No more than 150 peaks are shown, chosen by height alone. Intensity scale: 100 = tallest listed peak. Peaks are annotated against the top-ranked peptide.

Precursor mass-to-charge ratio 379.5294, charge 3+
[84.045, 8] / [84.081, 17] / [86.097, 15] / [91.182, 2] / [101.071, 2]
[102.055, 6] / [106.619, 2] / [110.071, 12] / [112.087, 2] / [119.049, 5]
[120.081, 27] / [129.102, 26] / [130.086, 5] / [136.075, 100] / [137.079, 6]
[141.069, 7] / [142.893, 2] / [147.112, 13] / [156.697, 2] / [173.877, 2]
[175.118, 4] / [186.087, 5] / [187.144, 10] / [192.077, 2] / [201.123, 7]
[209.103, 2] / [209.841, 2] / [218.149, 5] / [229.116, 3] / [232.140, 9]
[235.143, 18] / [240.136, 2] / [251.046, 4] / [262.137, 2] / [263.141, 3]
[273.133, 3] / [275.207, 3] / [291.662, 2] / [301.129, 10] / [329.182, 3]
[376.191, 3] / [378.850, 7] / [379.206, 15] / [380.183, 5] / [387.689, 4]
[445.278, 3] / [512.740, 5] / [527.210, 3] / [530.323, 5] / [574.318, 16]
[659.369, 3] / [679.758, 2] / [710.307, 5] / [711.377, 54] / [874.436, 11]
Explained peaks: 147.112 is y1; 218.149 is y2; 445.278 is y4; 574.318 is y5; 711.377 is y6; 874.436 is y7; 263.141 is b2; 129.102 is y1-H2O; 130.086 is y1-NH3; 201.123 is y2-NH3; 329.182 is y3-NH3; 273.133 is b4-H2O²⁺; 235.143 is a2; 229.116 is internal EV; 301.129 is internal YH; 84.045 is immonium E-H2O; 84.081 is immonium K-NH3; 101.071 is immonium Q; 102.055 is immonium E; 110.071 is immonium H; 136.075 is immonium Y; 137.079 is immonium Y iso1
Proposed peptides:
* YVYHEVQAK | very high, 99%
Precursor mass error: +0.1 ppm | Intensity explained: 66% | Cleavages seen: 6 of 8 | Residues the ladder does not order: Y1-V2, V6-Q7

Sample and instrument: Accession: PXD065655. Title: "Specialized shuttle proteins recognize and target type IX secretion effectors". The biological material was derived from Flavobacterium johnsoniae. Conditions of this sample: strain: CJ1827 (streptomycin-resistant derivative of ATCC 17061); material: cell lysate; medium: Casitone Yeast Extract (CYE); extract: anti-GFP co-immunoprecipitation after DSSO cross-linking. Proteins were cut into peptides with trypsin. The mass spectrometer was Q Exactive Plus. Peaks come from MaxQuant's processed lists, in which most multiply charged fragments are given as 1+.